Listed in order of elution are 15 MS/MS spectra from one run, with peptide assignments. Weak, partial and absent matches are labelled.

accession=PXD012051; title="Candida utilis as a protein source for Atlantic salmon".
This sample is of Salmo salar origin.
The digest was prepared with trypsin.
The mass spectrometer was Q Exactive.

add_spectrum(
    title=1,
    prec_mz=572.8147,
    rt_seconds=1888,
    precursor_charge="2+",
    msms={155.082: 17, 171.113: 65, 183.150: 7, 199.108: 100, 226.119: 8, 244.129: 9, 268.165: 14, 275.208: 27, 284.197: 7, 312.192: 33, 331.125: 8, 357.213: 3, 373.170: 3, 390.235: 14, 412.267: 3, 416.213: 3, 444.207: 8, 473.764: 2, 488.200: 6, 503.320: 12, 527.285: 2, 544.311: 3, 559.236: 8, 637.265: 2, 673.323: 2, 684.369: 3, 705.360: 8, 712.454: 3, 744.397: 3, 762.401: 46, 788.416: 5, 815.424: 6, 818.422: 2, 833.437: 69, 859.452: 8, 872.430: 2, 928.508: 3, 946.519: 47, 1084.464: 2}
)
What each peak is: y2 +KK at 275.21, y3 +D at 390.24, y4 +I at 503.32, y7 +GSD at 762.40, y8 +A at 833.44, y9 +L at 946.52, y9^2 at 473.76, b2 +[Delta:H(2)C(2)]-TA at 199.11, b3 +L at 312.19, b6 +AGS at 527.29, y8-H2O at 815.42, y9-H2O at 928.51, a2 at 171.11, a3 at 284.20, internal DK at 244.13, internal AGSD at 331.13, internal IDK at 357.21, internal GSDI at 373.17
Candidate sequences:
  [Delta:H(2)C(2)]-TALAGSDIDKK (moderate)
Measured neutral mass: 1143.615 Da

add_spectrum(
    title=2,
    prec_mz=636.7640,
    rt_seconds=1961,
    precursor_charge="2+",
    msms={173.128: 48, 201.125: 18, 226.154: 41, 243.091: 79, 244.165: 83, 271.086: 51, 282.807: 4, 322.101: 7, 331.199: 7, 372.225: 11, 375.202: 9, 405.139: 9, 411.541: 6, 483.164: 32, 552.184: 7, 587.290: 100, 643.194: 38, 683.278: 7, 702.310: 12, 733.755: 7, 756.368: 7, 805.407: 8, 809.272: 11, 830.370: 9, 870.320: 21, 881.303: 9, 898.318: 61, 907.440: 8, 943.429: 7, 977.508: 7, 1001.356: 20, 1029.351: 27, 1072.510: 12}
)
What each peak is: none
Candidate sequences: unknown
Measured neutral mass: 1271.513 Da

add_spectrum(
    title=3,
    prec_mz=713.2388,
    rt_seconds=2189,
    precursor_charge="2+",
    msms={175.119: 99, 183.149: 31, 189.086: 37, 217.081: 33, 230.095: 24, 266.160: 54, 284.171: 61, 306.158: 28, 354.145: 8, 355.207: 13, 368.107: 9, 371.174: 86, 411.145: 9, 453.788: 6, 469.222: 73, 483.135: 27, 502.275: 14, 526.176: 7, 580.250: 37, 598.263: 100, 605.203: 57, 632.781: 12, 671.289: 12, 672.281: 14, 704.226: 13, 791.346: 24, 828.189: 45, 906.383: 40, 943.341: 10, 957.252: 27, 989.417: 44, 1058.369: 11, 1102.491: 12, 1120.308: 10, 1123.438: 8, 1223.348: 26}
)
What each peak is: y1 +R at 175.12, y2 +M at 306.16, y3 +Y at 469.22, y4 +E at 598.26, y7 +DDD at 943.34, y8 +D at 1058.37, y9^2 +E[Cation:Na] at 605.20, b2 +SE at 217.08, b3 +E[Cation:Na] at 368.11, b4 +D at 483.14, b8 at 957.25, b9 +Y at 1120.31, y4-H2O at 580.25, a2 at 189.09, prec-H2O^2 at 704.23
Candidate sequences:
  SEEDDDDEYMR and a sodium ion in place of a proton (+21.982 Da), position not fixed by the fragments (high)
Measured neutral mass: 1424.463 Da

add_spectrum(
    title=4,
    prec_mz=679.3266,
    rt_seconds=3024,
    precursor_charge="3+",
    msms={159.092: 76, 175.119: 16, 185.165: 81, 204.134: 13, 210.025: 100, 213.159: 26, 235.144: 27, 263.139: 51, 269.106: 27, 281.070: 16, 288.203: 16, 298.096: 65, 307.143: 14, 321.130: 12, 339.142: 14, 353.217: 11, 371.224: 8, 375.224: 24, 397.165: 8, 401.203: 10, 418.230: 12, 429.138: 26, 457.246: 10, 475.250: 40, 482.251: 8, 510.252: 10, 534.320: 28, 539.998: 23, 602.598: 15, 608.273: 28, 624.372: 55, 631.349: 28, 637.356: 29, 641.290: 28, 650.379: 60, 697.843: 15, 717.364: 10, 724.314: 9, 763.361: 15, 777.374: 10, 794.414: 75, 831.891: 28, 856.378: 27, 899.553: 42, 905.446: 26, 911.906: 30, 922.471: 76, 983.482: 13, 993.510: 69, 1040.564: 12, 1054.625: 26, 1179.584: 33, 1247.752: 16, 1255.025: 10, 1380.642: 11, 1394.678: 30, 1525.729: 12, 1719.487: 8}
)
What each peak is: y2 +GK at 204.13, y5 +PSS at 475.25, y6 +R at 631.35, y7 +Y at 794.41, y8 +Q at 922.47, y9 +A at 993.51, y10 +W at 1179.58, y12 +TN at 1394.68, y12^2 at 697.84, y13 +M at 1525.73, y13^2 at 763.36, y14^2 +H at 831.89, y15^2 +C[Carbamidomethyl] at 911.91, y15^3 at 608.27, b2 +LV at 213.16, b4 +C[Carbamidomethyl]H at 510.25, b5 +M at 641.29, b7 +TN at 856.38, y8-NH3 at 905.45, a2 at 185.17, a4 at 482.25, internal HM at 269.11, internal C[Carbamidomethyl]H at 298.10, internal VC[Carbamidomethyl]H at 397.17, internal C[Carbamidomethyl]HM at 429.14, imm. W at 159.09
Candidate sequences:
  LVC[Carbamidomethyl]HMTNWAQYRPSSGK with an M+1 precursor (very high)
Matched intensity: 56%; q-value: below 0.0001; From protein: chitinase (LOC106565309, A0A1S3LA77); Measured neutral mass: 2034.958 Da (M+1 peak); Stretches of unproven order: L1-V2, T6-N7, P13-S15, G16-K17

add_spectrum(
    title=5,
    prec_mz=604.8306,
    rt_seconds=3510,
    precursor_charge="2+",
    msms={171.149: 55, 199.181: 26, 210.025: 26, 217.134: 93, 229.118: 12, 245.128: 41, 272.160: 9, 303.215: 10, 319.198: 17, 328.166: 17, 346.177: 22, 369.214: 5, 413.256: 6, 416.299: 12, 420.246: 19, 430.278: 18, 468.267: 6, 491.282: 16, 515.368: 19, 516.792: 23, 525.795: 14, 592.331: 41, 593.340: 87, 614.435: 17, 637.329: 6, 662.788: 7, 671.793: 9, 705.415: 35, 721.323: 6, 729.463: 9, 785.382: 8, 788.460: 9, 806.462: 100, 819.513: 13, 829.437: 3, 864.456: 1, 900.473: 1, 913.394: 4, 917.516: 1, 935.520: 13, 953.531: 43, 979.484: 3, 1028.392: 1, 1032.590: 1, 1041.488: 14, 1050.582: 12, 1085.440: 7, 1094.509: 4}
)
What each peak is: y3 +TAK at 319.20, y4 +T at 420.25, y5 +A at 491.28, y6 +T at 592.33, y7 +L at 705.42, y8 +T at 806.46, y9 +F at 953.53, y10 +P at 1050.58, y10^2 at 525.80, y9-H2O at 935.52, y9-H2O^2 at 468.27, y10-H2O^2 at 516.79, internal PFT-H2O at 328.17, internal PFT at 346.18
Candidate sequences:
  SAPFTLTATTAK (very high)
Matched intensity: 41%; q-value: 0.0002; Measured neutral mass: 1207.647 Da; Stretches of unproven order: S1-A2, T10-K12

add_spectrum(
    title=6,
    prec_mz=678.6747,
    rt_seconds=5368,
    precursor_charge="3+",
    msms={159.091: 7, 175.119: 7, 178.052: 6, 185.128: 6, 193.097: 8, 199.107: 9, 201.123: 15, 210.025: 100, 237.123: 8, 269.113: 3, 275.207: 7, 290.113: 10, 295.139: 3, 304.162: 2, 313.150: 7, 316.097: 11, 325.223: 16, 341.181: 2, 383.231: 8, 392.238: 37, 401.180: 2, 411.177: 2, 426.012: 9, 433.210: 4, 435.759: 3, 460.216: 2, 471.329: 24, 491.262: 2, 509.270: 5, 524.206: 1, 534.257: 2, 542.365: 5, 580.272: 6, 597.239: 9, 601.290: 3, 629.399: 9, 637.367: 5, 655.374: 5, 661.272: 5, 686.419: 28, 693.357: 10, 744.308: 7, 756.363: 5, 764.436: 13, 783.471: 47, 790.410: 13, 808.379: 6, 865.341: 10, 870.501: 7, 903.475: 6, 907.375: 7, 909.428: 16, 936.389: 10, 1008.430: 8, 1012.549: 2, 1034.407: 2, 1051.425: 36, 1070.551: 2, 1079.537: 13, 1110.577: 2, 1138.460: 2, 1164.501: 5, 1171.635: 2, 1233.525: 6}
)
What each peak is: y2 +KK at 275.21, y4 +PV at 471.33, y5 +A at 542.37, y6 +S at 629.40, y7 +G at 686.42, y8 +P at 783.47, y8^2 at 392.24, y9 +S at 870.50, y9^2 at 435.76, y15^2 at 790.41, b7 at 936.39, b8 +D at 1051.43, b9 +L at 1164.50, y8-H2O^2 at 383.23, b2-H2O at 290.11, b5-H2O at 661.27, b10-H2O at 1233.53, internal LS at 201.12, internal PGSA at 313.15, internal PVK at 325.22, internal SHW at 411.18, internal PGSAPV at 509.27, imm. W at 159.09
Candidate sequences:
  [Carbamyl]-TYFSHWADLSPGSAPVKK (high)
Matched intensity: 49%; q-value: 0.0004; Measured neutral mass: 2033.002 Da; Stretches of unproven order: T1-F3, S4-A7, P15-V16

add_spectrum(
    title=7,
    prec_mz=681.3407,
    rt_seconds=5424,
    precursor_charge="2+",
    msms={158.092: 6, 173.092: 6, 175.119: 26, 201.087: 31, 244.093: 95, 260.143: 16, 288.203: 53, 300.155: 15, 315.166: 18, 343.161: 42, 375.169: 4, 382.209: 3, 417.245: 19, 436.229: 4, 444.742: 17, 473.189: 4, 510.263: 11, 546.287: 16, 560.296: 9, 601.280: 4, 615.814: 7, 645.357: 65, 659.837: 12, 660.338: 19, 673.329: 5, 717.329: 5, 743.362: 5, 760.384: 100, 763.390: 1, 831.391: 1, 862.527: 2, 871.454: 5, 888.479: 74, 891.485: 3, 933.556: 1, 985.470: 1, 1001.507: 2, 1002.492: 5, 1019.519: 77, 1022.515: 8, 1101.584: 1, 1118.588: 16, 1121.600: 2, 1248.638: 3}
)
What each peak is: y1 +R at 175.12, y2 +L at 288.20, y3 +E at 417.25, y4 +E at 546.29, y5 +V at 645.36, y6 +D at 760.38, y7 +K at 888.48, y7^2 at 444.74, y8 +M at 1019.52, y8^2 at 510.26, y9 +V at 1118.59, b2 +[Carbamyl]-AE at 244.09, b3 +V at 343.16, b6 +MKD at 717.33, y1-NH3 at 158.09, y6-NH3 at 743.36, y7-NH3 at 871.45, y7-NH3^2 at 436.23, y8-H2O at 1001.51, y8-NH3 at 1002.49, a3 at 315.17, internal MK at 260.14, internal MKD at 375.17, internal DVEE at 473.19
Candidate sequences:
  [Carbamyl]-AEVMKDVEELR (high)
Matched intensity: 84%; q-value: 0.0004; Measured neutral mass: 1360.667 Da; Stretches of unproven order: A1-E2

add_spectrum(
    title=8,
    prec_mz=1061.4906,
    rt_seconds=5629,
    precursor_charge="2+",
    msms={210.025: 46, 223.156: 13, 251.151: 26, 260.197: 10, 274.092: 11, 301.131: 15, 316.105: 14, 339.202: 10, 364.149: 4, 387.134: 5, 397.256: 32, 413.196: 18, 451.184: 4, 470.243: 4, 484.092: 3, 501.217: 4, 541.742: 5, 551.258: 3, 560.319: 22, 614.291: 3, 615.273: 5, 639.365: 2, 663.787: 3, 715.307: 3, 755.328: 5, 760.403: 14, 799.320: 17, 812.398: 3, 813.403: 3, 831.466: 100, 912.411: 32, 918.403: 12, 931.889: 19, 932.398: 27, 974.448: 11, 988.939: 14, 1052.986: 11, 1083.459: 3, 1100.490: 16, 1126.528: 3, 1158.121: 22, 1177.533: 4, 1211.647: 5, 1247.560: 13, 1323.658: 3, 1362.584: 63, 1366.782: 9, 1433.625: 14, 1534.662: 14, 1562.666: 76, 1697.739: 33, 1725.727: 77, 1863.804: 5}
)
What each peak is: y2 +LK at 260.20, y3 +H at 397.26, y4 +Y at 560.32, y6 +AE at 760.40, y11 at 1323.66, b3 +C[Pyro-carbamidomethyl]LR at 413.20, b6 +PC[Carbamidomethyl]E at 799.32, b7 +I at 912.41, b9 +ST at 1100.49, b10 +F at 1247.56, b11 +D at 1362.58, b12 +A at 1433.63, b13 +E at 1562.67, b14 +Y at 1725.73, b15^2 +H at 931.89, b9-NH3 at 1083.46, b9-H2O^2 at 541.74, b10-H2O^2 at 615.27, a13 at 1534.66, a14 at 1697.74, prec-NH3^2 at 1052.99, internal HL-CO at 223.16, internal HL at 251.15, internal YH at 301.13, internal TFD at 364.15, internal PC[Carbamidomethyl]E at 387.13, internal STFD at 451.18, b15^2 isotope at 932.40
Candidate sequences:
  C[Pyro-carbamidomethyl]LRPC[Carbamidomethyl]EISTFDAEYHLK (moderate)
Measured neutral mass: 2120.967 Da

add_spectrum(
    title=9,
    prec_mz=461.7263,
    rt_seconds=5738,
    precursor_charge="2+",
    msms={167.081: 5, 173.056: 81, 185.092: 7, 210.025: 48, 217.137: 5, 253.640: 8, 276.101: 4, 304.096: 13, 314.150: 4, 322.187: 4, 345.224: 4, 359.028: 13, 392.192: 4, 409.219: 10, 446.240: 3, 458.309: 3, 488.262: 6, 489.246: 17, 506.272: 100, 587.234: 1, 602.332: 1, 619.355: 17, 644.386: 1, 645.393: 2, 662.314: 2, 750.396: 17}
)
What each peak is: y3 +FSR at 409.22, y4 +P at 506.27, y4^2 at 253.64, y5 +I at 619.36, b3 +MDG at 304.10, y3-NH3 at 392.19, y4-H2O at 488.26, y4-NH3 at 489.25, y5-NH3 at 602.33, a3 at 276.10, internal DG at 173.06
Candidate sequences:
  MDGIPFSR (moderate)
Measured neutral mass: 921.438 Da

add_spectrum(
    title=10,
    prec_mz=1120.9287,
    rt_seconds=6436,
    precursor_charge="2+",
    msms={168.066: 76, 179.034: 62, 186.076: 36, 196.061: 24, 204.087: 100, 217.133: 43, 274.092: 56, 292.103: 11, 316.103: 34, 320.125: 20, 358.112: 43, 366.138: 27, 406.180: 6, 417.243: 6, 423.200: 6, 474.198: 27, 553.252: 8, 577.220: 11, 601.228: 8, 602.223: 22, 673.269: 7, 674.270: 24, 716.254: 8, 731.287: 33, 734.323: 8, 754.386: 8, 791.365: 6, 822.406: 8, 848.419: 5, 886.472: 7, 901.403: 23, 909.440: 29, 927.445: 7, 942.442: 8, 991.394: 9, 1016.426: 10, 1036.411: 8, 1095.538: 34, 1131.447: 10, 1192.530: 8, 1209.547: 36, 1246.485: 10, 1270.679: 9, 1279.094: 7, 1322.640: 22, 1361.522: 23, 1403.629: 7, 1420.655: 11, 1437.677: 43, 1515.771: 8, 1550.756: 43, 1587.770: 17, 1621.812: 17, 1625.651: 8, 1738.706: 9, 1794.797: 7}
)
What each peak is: y4 at 577.22, y5 +P at 674.27, y6 +G at 731.29, y8 +GL at 901.40, y9 +D at 1016.43, y10 +D at 1131.45, y11 +D at 1246.49, y12 +D at 1361.52, y17^2 at 991.39, b6-NH3 at 601.23, b7-NH3 at 716.25
Candidate sequences:
  GSDPFNDFDDDDGLGPHNFC[Carbamidomethyl] (high)
Matched intensity: 14%; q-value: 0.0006; From protein: trypsin (habp2, A0A1S3N3C0); Measured neutral mass: 2239.843 Da; Stretches of unproven order: G1-D3, P4-F8, G13-L14, H17-C20

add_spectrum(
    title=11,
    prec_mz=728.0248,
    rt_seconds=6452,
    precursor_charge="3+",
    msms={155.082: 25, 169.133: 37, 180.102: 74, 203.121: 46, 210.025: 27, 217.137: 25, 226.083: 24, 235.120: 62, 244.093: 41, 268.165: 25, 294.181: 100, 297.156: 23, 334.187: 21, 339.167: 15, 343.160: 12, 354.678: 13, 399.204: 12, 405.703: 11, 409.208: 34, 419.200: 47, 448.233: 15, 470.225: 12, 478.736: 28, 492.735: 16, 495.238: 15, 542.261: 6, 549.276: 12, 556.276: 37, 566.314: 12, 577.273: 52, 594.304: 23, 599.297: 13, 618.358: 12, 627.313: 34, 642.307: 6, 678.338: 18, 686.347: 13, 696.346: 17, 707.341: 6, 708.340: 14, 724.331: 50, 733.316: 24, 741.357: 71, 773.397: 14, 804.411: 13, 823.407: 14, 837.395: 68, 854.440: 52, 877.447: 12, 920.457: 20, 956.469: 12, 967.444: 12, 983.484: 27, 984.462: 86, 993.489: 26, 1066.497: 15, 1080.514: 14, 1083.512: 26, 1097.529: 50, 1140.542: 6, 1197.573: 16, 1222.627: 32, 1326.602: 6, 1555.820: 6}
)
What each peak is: y2 +FK at 294.18, y3 +D at 409.21, y4 +F at 556.28, y5 +A at 627.31, y6 +N at 741.36, y7 +L at 854.44, y8 +E at 983.48, y9 +N at 1097.53, b4 at 495.24, b5 +V at 594.30, b6^2 +N at 354.68, b7 +E at 837.40, b7^2 at 419.20, b8 +F at 984.46, b8^2 at 492.74, b10 +VN at 1197.57, b10^2 at 599.30, b11 +E at 1326.60, y6-NH3 at 724.33, b7-CH4SO at 773.40, b8-CH4SO at 920.46, b8-NH3 at 967.44, b9-NH3 at 1066.50, a5 at 566.31, a8 at 956.47, internal NE-H2O at 226.08, internal PH at 235.12, internal NE at 244.09, internal PHV at 334.19, internal VNE at 343.16, internal PHVN at 448.23, internal PHVNE at 577.27
Candidate sequences:
  IM[Oxidation]PHVNEFVNELNAFDFK with an M+2 precursor (moderate)
  IMPH[Oxidation]VNEFVNELNAFDFK with an M+2 precursor (very low)
  IMP[Oxidation]HVNEFVNELNAFDFK with an M+2 precursor (very low)
From protein: Apolipoprotein B-100 (LOC106571178, A0A1S3M854); Measured neutral mass: 2181.053 Da (M+2 peak)

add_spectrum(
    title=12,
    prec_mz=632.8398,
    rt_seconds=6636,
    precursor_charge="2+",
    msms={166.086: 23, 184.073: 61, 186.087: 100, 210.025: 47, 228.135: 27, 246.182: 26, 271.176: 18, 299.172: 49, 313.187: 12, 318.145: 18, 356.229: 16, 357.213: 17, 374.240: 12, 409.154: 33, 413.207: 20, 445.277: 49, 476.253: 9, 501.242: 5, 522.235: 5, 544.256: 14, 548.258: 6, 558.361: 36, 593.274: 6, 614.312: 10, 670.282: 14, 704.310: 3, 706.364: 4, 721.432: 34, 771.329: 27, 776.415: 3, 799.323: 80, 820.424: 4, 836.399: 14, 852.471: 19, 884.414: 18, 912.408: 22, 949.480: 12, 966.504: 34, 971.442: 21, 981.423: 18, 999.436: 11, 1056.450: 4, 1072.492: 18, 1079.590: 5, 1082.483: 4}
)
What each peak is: y2 +VK at 246.18, y3 +Q at 374.24, y4 +A at 445.28, y5 +I at 558.36, y6 +Y at 721.43, y7 +M at 852.47, y8 +N at 966.50, y9 +L at 1079.59, b2 +[Carbamyl]-AA at 186.09, b3 +L at 299.17, b5 +NM at 544.26, y3-H2O at 356.23, y3-NH3 at 357.21, y8-NH3 at 949.48, a3 at 271.18, internal LN at 228.14, internal IAQ at 313.19, internal NMY at 409.15, internal YIAQ at 476.25, internal LNMY at 522.24
Candidate sequences:
  [Carbamyl]-AALNMYIAQVK (high)
Matched intensity: 53%; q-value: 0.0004; Measured neutral mass: 1263.665 Da; Stretches of unproven order: A1-A2, V10-K11

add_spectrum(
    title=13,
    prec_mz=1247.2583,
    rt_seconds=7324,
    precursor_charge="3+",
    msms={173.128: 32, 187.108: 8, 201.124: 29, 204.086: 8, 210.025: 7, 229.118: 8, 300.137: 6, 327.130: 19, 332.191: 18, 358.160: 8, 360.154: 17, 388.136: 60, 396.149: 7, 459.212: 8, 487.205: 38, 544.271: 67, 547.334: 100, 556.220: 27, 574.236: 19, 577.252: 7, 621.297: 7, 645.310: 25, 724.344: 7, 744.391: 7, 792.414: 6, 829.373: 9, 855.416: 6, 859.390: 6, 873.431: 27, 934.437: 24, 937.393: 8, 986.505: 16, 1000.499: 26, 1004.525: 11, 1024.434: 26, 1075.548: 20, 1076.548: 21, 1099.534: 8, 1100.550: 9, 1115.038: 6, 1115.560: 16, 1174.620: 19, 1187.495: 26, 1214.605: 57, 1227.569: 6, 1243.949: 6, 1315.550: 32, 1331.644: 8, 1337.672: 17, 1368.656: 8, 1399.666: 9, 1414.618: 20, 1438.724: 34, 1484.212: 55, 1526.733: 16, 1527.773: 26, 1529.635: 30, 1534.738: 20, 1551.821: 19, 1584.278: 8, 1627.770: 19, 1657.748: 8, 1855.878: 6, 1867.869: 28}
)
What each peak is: y5 at 577.25, y8 +SC[Carbamidomethyl]L at 937.39, y9 +S at 1024.43, y10 +Y at 1187.50, y11 +Q at 1315.55, y12 +V at 1414.62, y13 +D at 1529.64, y14 +K at 1657.75, y14^2 at 829.37, y16 +PL at 1867.87, y16^2 at 934.44, y24^2 at 1399.67, b3 +C[Pyro-carbamidomethyl]IM at 388.14, b4 +V at 487.21, b5 +S at 574.24, b5-H2O at 556.22, a4 at 459.21, internal PAHSLD at 621.30
Candidate sequences:
  C[Pyro-carbamidomethyl]IMVSVTPAHSLDYTLTPLKDVQYSSC[Carbamidomethyl]LC[Carbamidomethyl]ANGR (low)
Measured neutral mass: 3738.753 Da

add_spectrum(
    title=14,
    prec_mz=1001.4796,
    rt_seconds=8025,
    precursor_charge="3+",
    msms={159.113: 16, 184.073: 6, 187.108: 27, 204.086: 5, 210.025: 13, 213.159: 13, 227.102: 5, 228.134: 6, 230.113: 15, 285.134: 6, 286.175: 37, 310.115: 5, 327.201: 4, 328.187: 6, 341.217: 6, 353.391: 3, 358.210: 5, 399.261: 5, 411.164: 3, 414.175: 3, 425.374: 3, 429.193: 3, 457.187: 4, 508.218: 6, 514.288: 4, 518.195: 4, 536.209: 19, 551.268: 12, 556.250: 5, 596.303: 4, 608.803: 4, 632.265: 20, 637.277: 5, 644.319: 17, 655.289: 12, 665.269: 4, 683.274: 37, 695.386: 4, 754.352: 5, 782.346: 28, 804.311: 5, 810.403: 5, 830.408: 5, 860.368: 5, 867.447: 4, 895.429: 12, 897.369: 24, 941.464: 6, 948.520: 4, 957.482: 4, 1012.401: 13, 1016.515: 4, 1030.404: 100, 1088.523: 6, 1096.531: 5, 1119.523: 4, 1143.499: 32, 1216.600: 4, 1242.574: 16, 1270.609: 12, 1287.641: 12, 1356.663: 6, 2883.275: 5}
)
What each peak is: y5 at 632.27, y7 +GD at 804.31, y9 +PE at 1030.40, y10 +I at 1143.50, y11 +V at 1242.57, b2 +SV at 187.11, b3 +V at 286.18, b4 +L at 399.26, b5 +D at 514.29, b9 at 941.46, b10 +F at 1088.52, b11 +Q at 1216.60, b12 +A at 1287.64, y9-H2O at 1012.40, b7-H2O at 695.39, b8-NH3 at 810.40, b12-NH3 at 1270.61, a2 at 159.11, internal VL at 213.16, internal PE at 227.10, internal TQ at 230.11, internal HF at 285.13, internal GDH at 310.12, internal VLD at 328.19, internal QLV at 341.22, internal PEGDH at 536.21, internal PEGDHF at 683.27
Candidate sequences:
  SVVLDQANNFQAMTQLVIPEGDHFVDD (very high)
Matched intensity: 64%; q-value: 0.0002; Measured neutral mass: 3001.417 Da; Stretches of unproven order: S1-V2, Q6-N9, M13-L16, P19-E20, G21-D22, H23-D27

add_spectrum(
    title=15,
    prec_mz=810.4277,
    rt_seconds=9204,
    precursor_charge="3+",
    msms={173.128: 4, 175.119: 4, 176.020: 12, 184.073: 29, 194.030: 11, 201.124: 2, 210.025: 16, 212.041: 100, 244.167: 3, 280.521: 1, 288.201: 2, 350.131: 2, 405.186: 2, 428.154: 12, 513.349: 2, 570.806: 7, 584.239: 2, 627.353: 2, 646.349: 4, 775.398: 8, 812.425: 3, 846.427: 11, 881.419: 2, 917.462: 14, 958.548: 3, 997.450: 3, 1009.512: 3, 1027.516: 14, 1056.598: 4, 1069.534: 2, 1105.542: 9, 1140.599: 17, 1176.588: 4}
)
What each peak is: y1 +R at 175.12, y2 +L at 288.20, y5 +TQE at 646.35, y6 +E at 775.40, y7 +A at 846.43, y8 +A at 917.46, y10 +ST at 1105.54, y11 +A at 1176.59, b7 at 812.43, b9 +TN at 1027.52, b10 +I at 1140.60, b10^2 at 570.81, b11^2 +L at 627.35, b9-H2O at 1009.51
Candidate sequences:
  [Formyl]-SFVISHLTNILASTAAETQELR (moderate)
  SFVIS[Formyl]HLTNILASTAAETQELR (very low)
  S[Formyl]FVISHLTNILASTAAETQELR (very low)
Measured neutral mass: 2428.261 Da